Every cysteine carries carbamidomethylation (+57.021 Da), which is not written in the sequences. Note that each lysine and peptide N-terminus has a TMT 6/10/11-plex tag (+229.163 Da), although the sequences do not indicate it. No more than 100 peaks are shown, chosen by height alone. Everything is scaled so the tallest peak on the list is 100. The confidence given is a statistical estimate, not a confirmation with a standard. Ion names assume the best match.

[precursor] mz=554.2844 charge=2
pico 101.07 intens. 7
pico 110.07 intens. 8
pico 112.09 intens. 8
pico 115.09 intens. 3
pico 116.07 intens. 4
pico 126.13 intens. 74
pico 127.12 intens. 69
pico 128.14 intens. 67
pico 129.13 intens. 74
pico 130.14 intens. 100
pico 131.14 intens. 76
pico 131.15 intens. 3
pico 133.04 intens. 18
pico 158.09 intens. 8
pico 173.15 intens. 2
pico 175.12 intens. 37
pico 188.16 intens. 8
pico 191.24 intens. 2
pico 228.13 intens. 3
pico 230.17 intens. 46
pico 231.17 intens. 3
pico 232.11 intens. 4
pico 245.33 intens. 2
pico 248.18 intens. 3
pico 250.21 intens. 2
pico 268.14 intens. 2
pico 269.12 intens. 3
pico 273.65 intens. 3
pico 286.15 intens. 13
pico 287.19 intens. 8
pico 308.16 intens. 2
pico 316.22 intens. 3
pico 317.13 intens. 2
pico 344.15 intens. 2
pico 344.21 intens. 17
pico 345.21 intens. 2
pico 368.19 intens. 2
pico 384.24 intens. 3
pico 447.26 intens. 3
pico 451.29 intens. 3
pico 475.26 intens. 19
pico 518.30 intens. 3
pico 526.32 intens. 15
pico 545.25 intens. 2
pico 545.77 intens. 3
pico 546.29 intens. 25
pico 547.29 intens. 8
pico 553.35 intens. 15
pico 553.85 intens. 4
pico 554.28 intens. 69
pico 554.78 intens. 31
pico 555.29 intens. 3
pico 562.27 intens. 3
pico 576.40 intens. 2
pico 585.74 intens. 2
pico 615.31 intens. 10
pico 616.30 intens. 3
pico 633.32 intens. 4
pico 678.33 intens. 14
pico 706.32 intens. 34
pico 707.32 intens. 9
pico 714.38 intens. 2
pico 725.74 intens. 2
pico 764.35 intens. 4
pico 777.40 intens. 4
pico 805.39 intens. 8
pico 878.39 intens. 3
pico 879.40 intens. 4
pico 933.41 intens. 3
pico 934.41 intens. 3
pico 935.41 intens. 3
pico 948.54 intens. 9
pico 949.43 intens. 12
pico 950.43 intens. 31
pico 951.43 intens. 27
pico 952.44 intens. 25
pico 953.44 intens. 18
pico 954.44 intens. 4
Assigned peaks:
175.12  y1 +R
562.27  y4 +CVQ
633.32  y5 +A
764.35  y6 +M
344.21  b1 +N
475.26  b2 +M
546.29  b3 +A
706.32  b4 +C
805.39  b5 +V
158.09  y1-NH3
286.15  y2-NH3
545.25  y4-NH3
316.22  a1
447.26  a2
518.30  a3
678.33  a4
777.40  a5
545.77  prec-NH3++
554.28  prec++
228.13  int. VQ
101.07  imm Q
112.09  imm R-NH3
133.04  imm C(cam)
230.17  intact tag
126.13  reporter
127.12  reporter
128.14  reporter
129.13  reporter
130.14  reporter
131.14  reporter
131.15  reporter
231.17  intact tag iso1
345.21  b1 iso1
547.29  b3 iso1
554.78  prec++ iso1
707.32  b4 iso1
Proposed peptide: NMACVQR
How sure: very high
Formula: C41[13C]4H79N14[15N]O13S2
Calculated mass: 1106.5528 Da
Error: +1.3 ppm
Matched intensity: 76%
Bonds covered: 6 of 6
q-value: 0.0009
Taxon: Homo sapiens
Precursor neutral mass: 1106.554 Da
Order taken from the database: none

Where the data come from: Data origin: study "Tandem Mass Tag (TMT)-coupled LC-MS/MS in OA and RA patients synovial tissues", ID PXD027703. Source species: Homo sapiens. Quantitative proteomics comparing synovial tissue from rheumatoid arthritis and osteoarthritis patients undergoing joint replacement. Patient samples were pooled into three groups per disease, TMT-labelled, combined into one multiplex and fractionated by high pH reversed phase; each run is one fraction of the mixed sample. Proteins were subjected to digestion with trypsin. How were the spectra acquired? On Q Exactive, using HCD.